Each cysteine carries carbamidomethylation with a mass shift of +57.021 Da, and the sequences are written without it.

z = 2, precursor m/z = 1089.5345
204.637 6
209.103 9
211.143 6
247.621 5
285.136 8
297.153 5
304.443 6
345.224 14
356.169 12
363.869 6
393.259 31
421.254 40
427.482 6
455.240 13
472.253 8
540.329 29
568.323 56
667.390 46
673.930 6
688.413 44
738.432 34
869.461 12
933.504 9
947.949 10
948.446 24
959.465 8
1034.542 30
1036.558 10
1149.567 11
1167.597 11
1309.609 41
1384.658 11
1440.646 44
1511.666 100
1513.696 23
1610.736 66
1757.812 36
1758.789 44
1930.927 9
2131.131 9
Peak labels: 1511.666 = y13, 1610.736 = y14, 568.323 = b5, 667.390 = b6, 688.413 = y6, 1440.646 = y12, 1309.609 = y11, 421.254 = b4, 1757.812 = y15, 738.432 = b7, 393.259 = a4, 1034.542 = y9, 540.329 = a5, 345.224 = y3, 455.240 = int. AHFV, 869.461 = b8, 356.169 = int. AHF, 1149.567 = y10, 947.949 = y16++, 933.504 = y8, 209.103 = int. AH, 285.136 = int. HF
Suggested sequence: VLAHFVAMCDTNMPFVGLR
Confidence in the match: 99%
PTMs: only the fixed ones
Elemental formula: C97H152N26O25S3
Monoisotopic mass: 2177.0584 Da
Bond coverage: 11 of 18
Protein: Mediator of RNA polymerase II transcription subunit 14 (MED14, O60244)
Protein positions: 640-658
Organism: Homo sapiens
Residues the ladder does not order: V1-A3, N12-M13, P14-V16, G17-R19

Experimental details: Derived from Homo sapiens. Conditions of this sample: strain: K562; treatment: none (nuclear proteome); extract: nuclear extract, FASP digest; method: label-free, SAX fractionation; fraction: SAX pH 4. Digest: trypsin. Fragmented by HCD.